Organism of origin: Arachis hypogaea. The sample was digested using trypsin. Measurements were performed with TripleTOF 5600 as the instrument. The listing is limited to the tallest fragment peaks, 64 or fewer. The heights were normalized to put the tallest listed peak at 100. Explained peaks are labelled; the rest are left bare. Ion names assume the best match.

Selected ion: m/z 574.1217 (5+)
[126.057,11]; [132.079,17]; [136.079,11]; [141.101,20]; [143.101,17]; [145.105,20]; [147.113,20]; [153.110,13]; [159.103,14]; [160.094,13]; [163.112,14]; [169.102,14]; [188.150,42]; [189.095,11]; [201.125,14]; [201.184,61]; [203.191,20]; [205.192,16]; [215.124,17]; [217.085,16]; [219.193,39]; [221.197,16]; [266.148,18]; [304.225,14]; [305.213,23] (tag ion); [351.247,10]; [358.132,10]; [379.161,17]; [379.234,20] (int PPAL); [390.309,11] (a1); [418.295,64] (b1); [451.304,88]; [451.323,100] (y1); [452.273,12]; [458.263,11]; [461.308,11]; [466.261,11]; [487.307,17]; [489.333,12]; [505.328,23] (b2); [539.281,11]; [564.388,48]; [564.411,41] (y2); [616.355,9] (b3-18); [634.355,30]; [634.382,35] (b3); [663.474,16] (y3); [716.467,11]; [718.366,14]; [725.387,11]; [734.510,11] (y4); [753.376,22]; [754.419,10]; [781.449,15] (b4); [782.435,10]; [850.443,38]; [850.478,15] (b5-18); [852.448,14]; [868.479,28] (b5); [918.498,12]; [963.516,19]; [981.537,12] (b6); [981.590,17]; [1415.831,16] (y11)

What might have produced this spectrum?
  (itraq8)-LSEFSIINQDPPALSSEAVIK(itraq8), probability 0.99

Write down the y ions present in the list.
y1, y2, y3, y4 and y11.

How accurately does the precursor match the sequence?
The calculated m/z is 574.1263, so the error is -7.9 ppm.

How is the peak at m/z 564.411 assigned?
m/z 564.411, ion y2, the last 2 residues (IK), charge 1+.